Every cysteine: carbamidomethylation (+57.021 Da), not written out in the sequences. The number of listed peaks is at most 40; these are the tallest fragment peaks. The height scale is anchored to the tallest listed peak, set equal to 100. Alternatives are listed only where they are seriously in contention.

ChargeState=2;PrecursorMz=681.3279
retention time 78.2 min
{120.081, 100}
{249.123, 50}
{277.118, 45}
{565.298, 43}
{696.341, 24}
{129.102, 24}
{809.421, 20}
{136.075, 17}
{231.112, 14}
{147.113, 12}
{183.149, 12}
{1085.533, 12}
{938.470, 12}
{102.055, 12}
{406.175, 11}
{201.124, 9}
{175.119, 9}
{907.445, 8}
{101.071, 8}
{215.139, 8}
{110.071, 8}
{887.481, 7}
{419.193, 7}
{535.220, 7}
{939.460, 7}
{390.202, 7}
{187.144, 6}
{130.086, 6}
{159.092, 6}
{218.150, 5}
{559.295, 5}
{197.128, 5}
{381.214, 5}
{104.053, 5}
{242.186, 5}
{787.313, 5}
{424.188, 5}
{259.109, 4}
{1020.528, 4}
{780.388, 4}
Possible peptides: {"EFFEIMPSYAK": 0.99}
Calculated mass: 1360.6373 Da | Share of listed intensity explained: 78% | Cleavages seen: 8 of 10 | From protein: Propionyl-CoA carboxylase beta chain, mitochondrial (Pccb, Q99MN9) | Location: 330-340 | Observed mass: 1360.641 Da
Assigned peaks: a1 (102.06); Imm-M (104.05); Imm-F (120.08); y1-H2O (129.10); y1-NH3 (130.09); Imm-Y (136.08); y1 (147.11); y2-NH3 (201.12); y2 (218.15); a2 (249.12); b2-H2O (259.11); b2 (277.12); y3 (381.21); internal FEI (390.20); b3-H2O (406.18); internal PSYA (419.19); b3 (424.19); b4-H2O (535.22); y5 (565.30); y6 (696.34); y7 (809.42); y8 (938.47); y9 (1085.53)

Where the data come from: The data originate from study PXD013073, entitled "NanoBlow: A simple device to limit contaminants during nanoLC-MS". The biological source of the sample is Mus musculus. Sample details: material: brain tryptic digest; dose: 100 ng peptide injected. The peptides come from proteins digested with trypsin. Spectra were recorded on Q Exactive using HCD fragmentation.